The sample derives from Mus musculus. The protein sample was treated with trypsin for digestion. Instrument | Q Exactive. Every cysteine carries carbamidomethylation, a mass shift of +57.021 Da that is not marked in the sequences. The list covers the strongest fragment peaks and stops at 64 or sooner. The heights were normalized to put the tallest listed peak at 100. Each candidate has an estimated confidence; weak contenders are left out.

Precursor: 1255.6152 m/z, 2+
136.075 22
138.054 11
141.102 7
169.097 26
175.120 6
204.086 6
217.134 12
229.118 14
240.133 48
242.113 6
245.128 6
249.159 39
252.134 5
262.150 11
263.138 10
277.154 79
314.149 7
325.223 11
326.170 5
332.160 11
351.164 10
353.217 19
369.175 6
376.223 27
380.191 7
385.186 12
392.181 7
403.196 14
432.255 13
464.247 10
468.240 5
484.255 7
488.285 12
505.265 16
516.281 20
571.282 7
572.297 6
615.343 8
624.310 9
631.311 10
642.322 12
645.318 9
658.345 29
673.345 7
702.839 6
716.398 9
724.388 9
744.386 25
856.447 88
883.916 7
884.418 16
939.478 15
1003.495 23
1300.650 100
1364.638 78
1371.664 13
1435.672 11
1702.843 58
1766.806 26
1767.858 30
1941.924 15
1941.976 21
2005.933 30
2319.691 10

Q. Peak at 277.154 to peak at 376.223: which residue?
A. The step is 99.069; valine (V) has residue mass 99.068 and matches it.

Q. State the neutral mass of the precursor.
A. 2509.216 Da, from (m/z − 1.00728) × 2.

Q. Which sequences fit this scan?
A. LYVEPAAPFSAPTYM[+15.9949]PTPEAVSR (confidence 99%)

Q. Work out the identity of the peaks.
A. 175.120: y1, 262.150: y2, 432.255: y4, 658.345: y6, 856.447: y8, 1003.495: y9, 1364.638: y12, 1435.672: y13, 1766.806: y16, 883.916: y16²⁺, 2005.933: y19, 277.154: b2, 376.223: b3, 505.265: b4, 673.345: b6, 744.386: b7, 245.128: y2-NH3, 939.478: y9-CH4SO, 1300.650: y12-CH4SO, 1702.843: y16-CH4SO, 249.159: a2, 716.398: a7, 141.102: int. PA-CO, 169.097: int. PA, 229.118: int. VE, 240.133: int. PAA, 263.138: int. YV, 314.149: int. PFS-H2O, 326.170: int. VEP, 332.160: int. PFS, 369.175: int. EPAA, 392.181: int. YVE, 403.196: int. APFS, 484.255: int. PAAPF, 571.282: int. PAAPFS, 136.075: imm(Y)